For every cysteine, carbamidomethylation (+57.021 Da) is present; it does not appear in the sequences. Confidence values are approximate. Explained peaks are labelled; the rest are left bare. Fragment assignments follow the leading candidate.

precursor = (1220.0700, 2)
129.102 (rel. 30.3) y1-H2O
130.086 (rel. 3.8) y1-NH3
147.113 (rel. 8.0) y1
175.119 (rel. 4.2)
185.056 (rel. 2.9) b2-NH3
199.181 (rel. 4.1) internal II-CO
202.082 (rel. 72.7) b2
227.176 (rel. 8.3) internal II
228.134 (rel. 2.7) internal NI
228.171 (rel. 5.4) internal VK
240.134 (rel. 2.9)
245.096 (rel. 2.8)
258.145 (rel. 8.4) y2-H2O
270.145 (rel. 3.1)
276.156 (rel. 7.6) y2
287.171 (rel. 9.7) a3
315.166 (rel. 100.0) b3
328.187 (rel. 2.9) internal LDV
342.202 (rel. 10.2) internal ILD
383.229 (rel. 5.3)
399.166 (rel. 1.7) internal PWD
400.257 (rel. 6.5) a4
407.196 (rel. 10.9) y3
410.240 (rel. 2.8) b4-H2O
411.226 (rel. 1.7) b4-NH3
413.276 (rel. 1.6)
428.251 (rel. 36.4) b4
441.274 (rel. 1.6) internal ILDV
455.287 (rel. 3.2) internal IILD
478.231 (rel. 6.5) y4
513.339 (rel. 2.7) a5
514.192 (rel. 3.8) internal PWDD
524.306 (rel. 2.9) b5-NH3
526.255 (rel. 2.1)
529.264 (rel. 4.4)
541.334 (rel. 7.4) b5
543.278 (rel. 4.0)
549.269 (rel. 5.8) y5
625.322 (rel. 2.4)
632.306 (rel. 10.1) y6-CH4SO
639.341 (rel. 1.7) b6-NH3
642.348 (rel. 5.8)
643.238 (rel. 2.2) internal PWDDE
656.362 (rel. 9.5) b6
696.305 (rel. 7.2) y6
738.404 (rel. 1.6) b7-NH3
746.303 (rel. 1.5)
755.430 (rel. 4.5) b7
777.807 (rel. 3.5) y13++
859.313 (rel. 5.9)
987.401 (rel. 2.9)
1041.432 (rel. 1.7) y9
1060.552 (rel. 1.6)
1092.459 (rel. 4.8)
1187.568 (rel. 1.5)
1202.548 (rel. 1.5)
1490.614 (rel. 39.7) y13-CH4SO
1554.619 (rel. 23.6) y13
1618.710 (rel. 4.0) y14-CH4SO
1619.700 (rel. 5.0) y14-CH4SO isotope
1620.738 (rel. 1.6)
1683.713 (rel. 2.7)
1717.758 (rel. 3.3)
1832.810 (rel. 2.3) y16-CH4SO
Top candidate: SNIILDVKPWDDETDM[Oxidation]AAMEK isolated at M+2
Probability: 99%
Not ruled out: none
Mods: oxidation on M16
Molecular formula: C104H165N25O38S2
Calculated mass: 2436.1189 Da
Protein match: Probable elongation factor 1-delta isoform X1 (LOC118279562, A0A2H1WYK3)
Organism: Spodoptera frugiperda
Precursor neutral mass: 2438.125 Da (M+2 peak)
Residues whose order the peaks leave open: S1-N2, P9-D12, E13-D15

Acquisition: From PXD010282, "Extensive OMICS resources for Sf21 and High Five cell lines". The study covers Spodoptera frugiperda and Trichoplusia ni. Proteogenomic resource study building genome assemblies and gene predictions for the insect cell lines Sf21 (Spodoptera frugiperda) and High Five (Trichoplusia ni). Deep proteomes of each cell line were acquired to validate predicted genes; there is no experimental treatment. Sample details: strain: Sf21; material: cells; extract: tryptic peptides, high pH reversed-phase prefractionated; method: MaxQuant Andromeda peak list, HCD FTMS. The proteins underwent trypsin digestion. Peaks come from MaxQuant's processed lists, in which most multiply charged fragments are given as 1+.